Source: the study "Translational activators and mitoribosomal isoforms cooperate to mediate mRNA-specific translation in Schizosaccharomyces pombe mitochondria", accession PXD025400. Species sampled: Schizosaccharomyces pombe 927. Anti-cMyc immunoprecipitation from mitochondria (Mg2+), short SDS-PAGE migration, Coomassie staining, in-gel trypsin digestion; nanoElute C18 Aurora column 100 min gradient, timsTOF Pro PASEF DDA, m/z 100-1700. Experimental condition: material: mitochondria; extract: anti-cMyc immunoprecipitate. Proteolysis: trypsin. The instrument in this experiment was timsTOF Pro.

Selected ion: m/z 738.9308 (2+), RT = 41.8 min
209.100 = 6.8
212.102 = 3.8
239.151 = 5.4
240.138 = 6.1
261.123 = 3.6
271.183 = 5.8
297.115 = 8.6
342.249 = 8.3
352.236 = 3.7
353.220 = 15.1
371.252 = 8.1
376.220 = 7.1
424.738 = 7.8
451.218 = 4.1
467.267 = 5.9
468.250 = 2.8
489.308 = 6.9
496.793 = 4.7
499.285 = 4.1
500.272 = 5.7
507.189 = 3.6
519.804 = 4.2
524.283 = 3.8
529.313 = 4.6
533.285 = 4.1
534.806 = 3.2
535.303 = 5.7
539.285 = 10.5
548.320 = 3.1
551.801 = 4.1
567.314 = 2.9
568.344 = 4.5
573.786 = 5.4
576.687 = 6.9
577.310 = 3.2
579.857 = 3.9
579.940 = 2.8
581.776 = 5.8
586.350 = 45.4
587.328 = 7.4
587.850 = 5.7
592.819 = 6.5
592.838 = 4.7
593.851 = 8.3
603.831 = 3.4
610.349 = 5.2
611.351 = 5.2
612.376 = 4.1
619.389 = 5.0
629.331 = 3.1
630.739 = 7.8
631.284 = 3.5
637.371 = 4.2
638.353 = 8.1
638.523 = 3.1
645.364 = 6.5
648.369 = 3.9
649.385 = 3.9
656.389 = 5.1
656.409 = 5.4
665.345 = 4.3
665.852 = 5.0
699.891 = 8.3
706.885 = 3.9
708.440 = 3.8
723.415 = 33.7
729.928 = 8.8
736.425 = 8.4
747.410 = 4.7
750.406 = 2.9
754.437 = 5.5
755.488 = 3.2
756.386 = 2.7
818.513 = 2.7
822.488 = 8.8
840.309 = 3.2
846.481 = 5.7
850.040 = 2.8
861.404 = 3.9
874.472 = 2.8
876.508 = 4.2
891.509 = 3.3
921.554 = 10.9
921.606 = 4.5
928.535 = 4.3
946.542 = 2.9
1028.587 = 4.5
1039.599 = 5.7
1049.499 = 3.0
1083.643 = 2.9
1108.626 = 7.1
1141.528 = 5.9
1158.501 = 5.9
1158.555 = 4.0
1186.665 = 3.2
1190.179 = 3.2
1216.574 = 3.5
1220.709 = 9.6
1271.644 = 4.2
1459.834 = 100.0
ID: QKLDAVVHPITQK (0.99)
Theoretical neutral mass: 1475.8460 Da; Precursor error: +0.7 ppm; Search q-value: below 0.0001; From protein: Endoplasmic reticulum chaperone BiP (bip1, P36604); Location: 627-639; Species: Schizosaccharomyces pombe; Measured neutral mass: 1475.847 Da; Residues whose order the peaks leave open: Q1-K2, L3-D4, T11-K13
Peaks accounted for:
ion	m/z
y3	376.220
y4	489.308
y5	586.350
y6	723.415
y7	822.488
y8	921.554
y9 2+	496.793
y11	1220.709
b7	754.437
b8	891.509
y5-H2O	568.344
b2-H2O	239.151
b2-NH3	240.138
b3-H2O	352.236
b3-NH3	353.220
b4-H2O	467.267
b4-NH3	468.250
b5-NH3	539.285
b6-H2O	637.371
b6-NH3	638.353
b7-H2O	736.425
b8-NH3	874.472
b10-H2O	1083.643
b11-H2O 2+	592.838
a3	342.249
precursor-H2O 2+	729.928